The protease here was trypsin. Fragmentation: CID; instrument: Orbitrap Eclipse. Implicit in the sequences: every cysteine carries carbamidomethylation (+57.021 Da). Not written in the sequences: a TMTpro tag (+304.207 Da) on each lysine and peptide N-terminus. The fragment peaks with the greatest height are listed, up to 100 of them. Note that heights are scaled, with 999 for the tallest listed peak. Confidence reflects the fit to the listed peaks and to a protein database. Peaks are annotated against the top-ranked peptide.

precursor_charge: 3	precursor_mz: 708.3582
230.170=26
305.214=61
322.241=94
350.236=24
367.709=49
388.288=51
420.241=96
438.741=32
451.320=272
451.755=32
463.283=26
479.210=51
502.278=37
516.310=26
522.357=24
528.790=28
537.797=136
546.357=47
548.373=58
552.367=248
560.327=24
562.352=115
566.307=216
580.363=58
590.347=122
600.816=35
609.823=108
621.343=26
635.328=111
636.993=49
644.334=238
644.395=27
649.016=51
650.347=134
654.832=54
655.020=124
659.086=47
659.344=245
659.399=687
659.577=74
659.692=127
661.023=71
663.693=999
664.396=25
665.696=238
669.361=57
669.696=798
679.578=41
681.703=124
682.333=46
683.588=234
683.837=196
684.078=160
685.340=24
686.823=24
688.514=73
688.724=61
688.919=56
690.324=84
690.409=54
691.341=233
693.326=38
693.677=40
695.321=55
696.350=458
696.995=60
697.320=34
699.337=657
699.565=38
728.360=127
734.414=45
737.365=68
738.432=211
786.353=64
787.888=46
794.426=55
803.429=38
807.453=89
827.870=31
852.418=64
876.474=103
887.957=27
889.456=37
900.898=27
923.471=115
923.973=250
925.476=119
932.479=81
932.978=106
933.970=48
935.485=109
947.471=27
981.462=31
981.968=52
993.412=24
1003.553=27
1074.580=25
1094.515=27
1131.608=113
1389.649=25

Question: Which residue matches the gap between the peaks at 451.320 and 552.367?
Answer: The distance between the peaks is 101.047, which fits the residue mass of threonine (T), 101.048.

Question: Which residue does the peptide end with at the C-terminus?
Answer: Residue: lysine (K).

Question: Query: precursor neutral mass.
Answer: 2122.053 Da, i.e. (m/z − 1.00728) × 3.

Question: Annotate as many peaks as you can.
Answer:
mz,ion
451.32,y1
552.37,y2
644.33,b11-H3PO4^2
566.31,b9^2
738.43,y4
537.80,b8^2
1131.61,b9
609.82,b10^2
420.24,b1
807.45,y5-H3PO4
737.37,b13-H3PO4^2
786.35,b13^2
852.42,y14^2
305.21,tag ion
367.71,b4^2
787.89,b14-H3PO4^2
734.41,b4
693.33,b11^2
803.43,y14-H3PO4^2
502.28,b7^2
600.82,b10-H2O^2
451.76,b6^2
827.87,b14-H2O^2
528.79,b8-H2O^2
1003.55,b7
1389.65,y11
1074.58,b8
686.82,y11-NH3^2

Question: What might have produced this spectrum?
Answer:
#1 DRGTPATAGSS[Phospho]GETK (90%)
#2 DRGTPATAGS[Phospho]SGETK (5%)
Localization is not certain.